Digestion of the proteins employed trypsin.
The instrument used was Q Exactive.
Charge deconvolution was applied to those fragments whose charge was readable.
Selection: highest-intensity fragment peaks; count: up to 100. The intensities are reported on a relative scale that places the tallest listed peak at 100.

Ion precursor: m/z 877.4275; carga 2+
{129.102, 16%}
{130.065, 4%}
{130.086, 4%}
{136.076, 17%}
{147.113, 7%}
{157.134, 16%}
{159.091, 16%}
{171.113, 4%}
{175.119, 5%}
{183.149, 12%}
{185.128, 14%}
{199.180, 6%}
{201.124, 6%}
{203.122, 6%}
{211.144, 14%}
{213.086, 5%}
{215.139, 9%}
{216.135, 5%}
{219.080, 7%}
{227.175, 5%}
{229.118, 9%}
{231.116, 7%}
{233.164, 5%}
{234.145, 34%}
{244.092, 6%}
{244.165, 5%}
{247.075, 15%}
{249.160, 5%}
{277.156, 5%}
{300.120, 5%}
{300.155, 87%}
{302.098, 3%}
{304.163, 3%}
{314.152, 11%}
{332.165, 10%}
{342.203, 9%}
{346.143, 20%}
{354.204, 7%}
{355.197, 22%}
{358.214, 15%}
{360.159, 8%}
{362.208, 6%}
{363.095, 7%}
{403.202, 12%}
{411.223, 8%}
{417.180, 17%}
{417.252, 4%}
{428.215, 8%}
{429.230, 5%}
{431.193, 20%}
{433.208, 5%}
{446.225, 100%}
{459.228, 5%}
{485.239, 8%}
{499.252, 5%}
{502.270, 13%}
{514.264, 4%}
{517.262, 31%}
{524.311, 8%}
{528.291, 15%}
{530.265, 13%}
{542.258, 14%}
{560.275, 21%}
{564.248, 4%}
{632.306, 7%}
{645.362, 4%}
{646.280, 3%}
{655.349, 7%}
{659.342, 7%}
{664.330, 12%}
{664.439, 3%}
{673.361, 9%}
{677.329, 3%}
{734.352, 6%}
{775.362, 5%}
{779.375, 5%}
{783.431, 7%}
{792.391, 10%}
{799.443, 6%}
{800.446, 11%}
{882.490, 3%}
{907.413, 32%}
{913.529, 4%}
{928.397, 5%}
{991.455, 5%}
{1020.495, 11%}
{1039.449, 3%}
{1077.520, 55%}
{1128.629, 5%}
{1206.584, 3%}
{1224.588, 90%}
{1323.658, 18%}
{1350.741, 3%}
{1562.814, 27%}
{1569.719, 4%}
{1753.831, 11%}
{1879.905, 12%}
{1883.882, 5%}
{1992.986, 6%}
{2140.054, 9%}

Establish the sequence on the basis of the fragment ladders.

The precursor appears at m/z 877.4275 with charge 2+; its neutral mass is 1752.840 Da.

We read the y series from the C-terminus, starting from water plus a proton (19.018):
y1 147.113: +128.095 = K
y2 234.145: +87.032 = S
y4 446.225: +212.080 = possibly D + P (order not shown)
y5 517.262: +71.037 = A
y6 664.330: +147.068 = F
y7 792.391: +128.061 = Q
y8 907.413: +115.022 = D
y9 1020.495: +113.082 = L/I
y10 1077.520: +57.025 = G
y11 1224.588: +147.068 = F
y12 1323.658: +99.070 = V
y14 1569.719: +246.061 = possibly D + M (order not shown)
Subtracting the last y ion from MH+: 184.13 = possibly A + L/I (order not shown)

The b ladder begins at 1.007 (a proton) and is read from the N-terminus:
b2 185.128: +184.121 = possibly A + L/I (order not shown)
b3 300.155: +115.027 = D
b4 431.193: +131.038 = M
b5 530.265: +99.072 = V
b6 677.329: +147.064 = F
b7 734.352: +57.023 = G

So far the sequence reads (184.121 Da)DMVFGLDQFA(212.080 Da)SK, with masses in place of the unread parts. Read L as L or I.

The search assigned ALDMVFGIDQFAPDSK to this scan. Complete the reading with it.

AL weighs 184.121, for the gap of 184.121.
PD weighs 212.080, for the gap of 212.080.
The peptide's calculated mass is 1752.839 Da.

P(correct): 0.99
Labelled peaks: {"129.10": "y1-H2O", "130.09": "y1-NH3", "147.11": "y1", "157.13": "a2", "171.11": "int. GI", "185.13": "b2", "201.12": "int. LD-CO", "203.12": "int. MV-CO", "213.09": "int. PD", "216.14": "y2-H2O", "219.08": "int. DM-CO", "229.12": "int. LD", "231.12": "int. MV", "234.15": "y2", "244.09": "int. DQ", "247.08": "int. DM", "300.12": "int. PDS", "300.16": "b3", "304.16": "int. VFG", "346.14": "int. DMV", "360.16": "int. LDM", "403.20": "a4", "417.25": "int. VFGI", "428.22": "y4-H2O", "431.19": "b4", "433.21": "int. FGID", "446.23": "y4", "459.23": "int. LDMV", "499.25": "y5-H2O", "502.27": "a5", "517.26": "y5", "530.27": "b5", "664.33": "y6", "677.33": "b6", "734.35": "b7", "775.36": "y7-NH3", "792.39": "y7", "907.41": "y8", "1020.50": "y9", "1077.52": "y10", "1206.58": "y11-H2O", "1224.59": "y11", "1323.66": "y12", "1569.72": "y14"}